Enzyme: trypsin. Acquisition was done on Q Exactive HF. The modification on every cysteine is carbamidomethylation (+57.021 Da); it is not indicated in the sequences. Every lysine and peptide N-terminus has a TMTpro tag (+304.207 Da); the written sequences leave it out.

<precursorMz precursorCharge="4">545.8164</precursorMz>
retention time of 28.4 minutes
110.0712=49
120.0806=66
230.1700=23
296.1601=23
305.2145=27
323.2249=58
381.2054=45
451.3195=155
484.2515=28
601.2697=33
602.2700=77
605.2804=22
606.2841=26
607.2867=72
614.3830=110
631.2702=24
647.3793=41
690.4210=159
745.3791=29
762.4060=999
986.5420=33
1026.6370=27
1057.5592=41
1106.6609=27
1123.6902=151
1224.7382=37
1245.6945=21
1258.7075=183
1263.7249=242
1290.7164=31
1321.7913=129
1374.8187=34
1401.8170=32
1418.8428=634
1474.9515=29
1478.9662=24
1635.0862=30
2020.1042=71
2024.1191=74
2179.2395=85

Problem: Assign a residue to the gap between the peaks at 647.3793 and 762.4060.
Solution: The spacing of 115.0267 matches aspartate (D), whose residue mass is 115.0269.

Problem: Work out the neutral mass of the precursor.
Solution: Neutral mass = 4 × (m/z − 1.00728) = 2179.236 Da.

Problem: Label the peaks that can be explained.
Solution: 451.3195 y1; 1026.6370 y6; 1123.6902 y7; 1224.7382 y8; 1321.7913 y9; 1418.8428 y10; 647.3793 b3; 762.4060 b4; 1057.5592 b7; 1106.6609 y7-NH3; 1401.8170 y10-NH3; 745.3791 b4-NH3; 296.1601 int(PPT); 305.2145 whole tag

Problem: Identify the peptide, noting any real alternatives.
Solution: RGEDPPTPPPRPQK
Confidence in the match: 0.99

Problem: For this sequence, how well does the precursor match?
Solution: Theory gives m/z 545.8162; the error is then +0.3 ppm.

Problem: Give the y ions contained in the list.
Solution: y1, y6, y7, y8, y9 and y10.